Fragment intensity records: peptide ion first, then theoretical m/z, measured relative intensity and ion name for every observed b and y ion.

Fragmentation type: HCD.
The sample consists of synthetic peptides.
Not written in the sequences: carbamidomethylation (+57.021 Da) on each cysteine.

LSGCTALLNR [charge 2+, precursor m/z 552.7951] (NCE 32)
175.119: 11 y1
201.123: 23 b2
258.145: 1 b3
289.162: 14 y2
402.246: 29 y3
418.175: 3 b4
424.226: 6 y7^2
496.253: 1 y9^2
515.330: 36 y4
586.367: 55 y5
590.260: 3 b6
687.415: 82 y6
703.344: 1 b7
847.445: 21 y7
904.467: 100 y8
991.499: 78 y9

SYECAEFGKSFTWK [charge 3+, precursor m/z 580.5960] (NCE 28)
147.113: 7 y1
251.103: 21 b2
333.192: 5 y2
380.145: 3 b3
427.232: 1 y7^2
434.240: 2 y3
500.766: 6 y8^2
540.176: 3 b4
565.287: 4 y9^2
581.308: 18 y4
600.806: 14 y10^2
611.213: 8 b5
668.340: 7 y5
680.821: 41 y11^2
740.256: 1 b6
745.343: 100 y12^2
796.435: 2 y6
826.874: 8 y13^2
853.457: 8 y7
1000.525: 8 y8
1129.568: 3 y9
1200.605: 4 y10

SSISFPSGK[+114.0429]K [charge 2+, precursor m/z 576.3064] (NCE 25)
147.113: 2 y1
175.071: 5 b2
288.155: 7 b3
315.682: 3 y5^2
375.187: 12 b4
389.216: 4 y6^2
432.732: 2 y7^2
446.272: 2 y3
489.274: 12 y8^2
522.256: 4 b5
532.790: 2 y9^2
533.304: 5 y4
630.357: 100 y5
777.425: 22 y6
864.457: 41 y7
977.541: 4 y8
1005.500: 1 b9

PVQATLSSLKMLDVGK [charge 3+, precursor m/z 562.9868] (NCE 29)
147.113: 13 y1
197.128: 48 b2
204.134: 26 y2
303.203: 50 y3
325.187: 23 b3
395.728: 5 y7^2
396.224: 13 b4
418.230: 8 y4
495.786: 3 y9^2
497.272: 5 b5
531.314: 8 y5
539.302: 9 y10^2
578.823: 2 b11^2
595.844: 6 y11^2
610.356: 4 b6
635.365: 2 b12^2
646.368: 22 y12^2
662.354: 25 y6
681.887: 51 y13^2
692.879: 13 b13^2
697.388: 3 b7
745.916: 100 y14^2
784.420: 2 b8
790.449: 17 y7
795.450: 40 y15^2
903.533: 5 y8
990.565: 11 y9
1077.597: 18 y10
1190.681: 6 y11
1291.729: 7 y12
1362.766: 5 y13

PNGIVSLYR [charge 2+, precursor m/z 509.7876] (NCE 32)
175.119: 14 y1
212.103: 30 b2
269.124: 34 b3
338.182: 7 y2
382.208: 8 b4
451.266: 6 y3
481.277: 1 b5
538.298: 48 y4
637.367: 100 y5
750.451: 14 y6
807.472: 73 y7
921.515: 80 y8

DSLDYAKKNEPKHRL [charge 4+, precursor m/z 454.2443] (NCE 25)
203.066: 13 b2
316.150: 2 b3
407.579: 1 y10^3
431.177: 2 b4
461.933: 39 y11^3
500.276: 47 y12^3
537.970: 100 y13^3
566.981: 40 y14^3
610.865: 4 y10^2
692.396: 3 y11^2
749.910: 4 y12^2

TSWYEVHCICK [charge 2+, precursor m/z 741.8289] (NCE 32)
147.113: 31 y1
189.087: 23 b2
307.143: 71 y2
359.162: 4 y5^2
375.166: 25 b3
408.696: 6 y6^2
420.228: 18 y3
473.218: 3 y7^2
538.230: 9 b4
554.749: 27 y8^2
580.258: 75 y4
647.789: 41 y9^2
667.272: 8 b5
691.305: 20 y10^2
717.317: 100 y5
766.341: 5 b6
816.385: 61 y6
903.400: 10 b7
945.428: 81 y7
1063.430: 12 b8
1108.491: 88 y8
1176.514: 7 b9
1294.571: 20 y9
1336.545: 2 b10
1381.603: 2 y10

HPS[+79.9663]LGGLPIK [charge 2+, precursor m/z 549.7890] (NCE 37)
147.113: 78 y1
235.119: 100 b2
260.197: 17 y2
357.250: 65 y3
481.260: 5 y9^2
584.377: 10 y6
629.244: 25 b6
697.461: 6 y7
742.328: 52 b7

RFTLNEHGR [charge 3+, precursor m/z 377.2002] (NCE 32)
175.119: 39 y1
185.103: 35 y3^2
203.116: 1 b3^2
232.140: 100 y2
249.625: 2 y4^2
304.177: 30 b2
306.646: 3 y5^2
363.188: 1 y6^2
369.199: 78 y3
405.224: 83 b3
413.712: 2 y7^2
498.242: 30 y4
518.309: 40 b4
612.285: 31 y5
632.352: 37 b5
725.369: 4 y6
761.394: 10 b6
826.417: 3 y7

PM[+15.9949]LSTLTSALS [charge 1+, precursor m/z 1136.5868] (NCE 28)
245.095: 65 b2
358.180: 90 b3
445.212: 68 b4
546.259: 46 b5
659.343: 74 b6
760.391: 55 b7
847.423: 39 b8
892.499: 45 y9
918.460: 63 b9
1031.544: 100 b10

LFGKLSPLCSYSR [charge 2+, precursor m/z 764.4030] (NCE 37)
175.119: 21 y1
261.160: 17 b2
318.181: 3 b3
425.214: 3 y3
441.711: 3 y7^2
446.276: 8 b4
512.246: 8 y4
559.360: 16 b5
672.277: 8 y5
785.361: 5 y6
882.414: 89 y7
969.446: 100 y8
1082.530: 75 y9
1267.646: 24 y11